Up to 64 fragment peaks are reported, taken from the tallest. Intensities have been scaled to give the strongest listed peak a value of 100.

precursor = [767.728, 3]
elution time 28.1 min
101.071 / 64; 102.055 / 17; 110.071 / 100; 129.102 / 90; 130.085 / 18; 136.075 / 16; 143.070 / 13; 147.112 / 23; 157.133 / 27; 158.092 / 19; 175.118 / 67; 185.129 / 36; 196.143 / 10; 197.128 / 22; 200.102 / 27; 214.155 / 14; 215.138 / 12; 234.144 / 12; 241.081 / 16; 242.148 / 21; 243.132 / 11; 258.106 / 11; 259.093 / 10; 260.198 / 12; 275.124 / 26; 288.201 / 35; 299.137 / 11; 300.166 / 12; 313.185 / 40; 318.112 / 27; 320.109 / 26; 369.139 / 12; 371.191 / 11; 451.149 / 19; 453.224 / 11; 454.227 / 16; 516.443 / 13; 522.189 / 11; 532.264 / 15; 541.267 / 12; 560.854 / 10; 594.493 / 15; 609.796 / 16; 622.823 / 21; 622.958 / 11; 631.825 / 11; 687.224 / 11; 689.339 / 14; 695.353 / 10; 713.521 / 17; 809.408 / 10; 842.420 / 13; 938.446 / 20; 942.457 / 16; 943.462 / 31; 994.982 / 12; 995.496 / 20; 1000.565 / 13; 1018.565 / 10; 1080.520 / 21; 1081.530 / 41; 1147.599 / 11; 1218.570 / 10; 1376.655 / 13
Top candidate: IAQLEEQLDNETKERQAASK - strong
PTMs: none
Share of listed intensity explained: 33%
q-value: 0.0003
From protein: Myosin-9 (Myh9, Q8VDD5)
Position in protein: 1816-1835
Assignments: 147.112 = y1+, 234.144 = y2+, 1018.565 = y9+, 1147.599 = y10+, 1376.655 = y12+, 809.408 = y14++, 938.446 = y16++, 994.982 = y17++, 185.129 = b2+, 313.185 = b3+, 129.102 = y1-H2O+, 130.085 = y1-NH3+, 1000.565 = y9-H2O+, 622.823 = y11-NH3++, 157.133 = a2+, 101.071 = imm Q, 102.055 = imm E

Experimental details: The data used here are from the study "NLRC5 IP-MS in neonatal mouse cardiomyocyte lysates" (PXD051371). Sample: Mus musculus. Protein cleavage by trypsin. Note that the data were acquired on Q Exactive HF with HCD fragmentation.